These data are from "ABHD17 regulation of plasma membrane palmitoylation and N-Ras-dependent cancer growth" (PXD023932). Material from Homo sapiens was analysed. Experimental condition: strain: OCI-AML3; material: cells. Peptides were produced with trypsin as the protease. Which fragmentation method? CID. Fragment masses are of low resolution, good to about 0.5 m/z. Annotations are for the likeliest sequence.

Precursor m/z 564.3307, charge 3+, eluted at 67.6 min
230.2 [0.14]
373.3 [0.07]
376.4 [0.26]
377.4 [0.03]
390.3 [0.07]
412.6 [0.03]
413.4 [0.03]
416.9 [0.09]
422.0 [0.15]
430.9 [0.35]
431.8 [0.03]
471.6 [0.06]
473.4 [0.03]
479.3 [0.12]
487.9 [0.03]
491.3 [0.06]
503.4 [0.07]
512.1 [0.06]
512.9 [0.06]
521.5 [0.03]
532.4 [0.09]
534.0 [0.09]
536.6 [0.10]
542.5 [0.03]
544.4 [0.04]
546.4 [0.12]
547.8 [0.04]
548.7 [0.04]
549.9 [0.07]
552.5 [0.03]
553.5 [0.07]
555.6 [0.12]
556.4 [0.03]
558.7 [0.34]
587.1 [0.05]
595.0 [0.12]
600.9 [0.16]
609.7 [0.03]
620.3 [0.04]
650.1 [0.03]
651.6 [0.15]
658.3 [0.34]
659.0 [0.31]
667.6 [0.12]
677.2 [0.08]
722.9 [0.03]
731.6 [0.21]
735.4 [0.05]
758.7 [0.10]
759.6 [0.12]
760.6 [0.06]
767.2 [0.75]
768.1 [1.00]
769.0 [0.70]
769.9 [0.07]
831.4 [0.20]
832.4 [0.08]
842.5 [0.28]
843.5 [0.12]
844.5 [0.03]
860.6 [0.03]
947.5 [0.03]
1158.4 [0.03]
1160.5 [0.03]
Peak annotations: 376.4 [y1], 491.3 [y2], 620.3 [y3], 831.4 [y5], 595.0 [y6(2+)], 651.6 [y7(2+)], 390.3 [b1], 503.4 [b2], 860.6 [b3], 430.9 [b3(2+)], 479.3 [b4(2+)], 536.6 [b5(2+)], 600.9 [b6(2+)], 658.3 [b7(2+)], 842.5 [b3-H2O], 558.7 [precursor-H2O(3+)], 377.4 [y1 M+1], 832.4 [y5 M+1], 843.5 [b3-H2O M+1]
Suggested sequence: [TMT6plex]-C[Carbamidomethyl]IK[TMT6plex]PNEDK[TMT6plex], 99%
Molecular formula: C65[13C]12H130N15[15N]3O21S | Monoisotopic mass: 1689.9692 Da | Intensity explained: 35% | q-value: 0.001 | From protein: Unconventional myosin-Ig (MYO1G, B0I1T2) | Organism: Homo sapiens | Observed mass: 1689.970 Da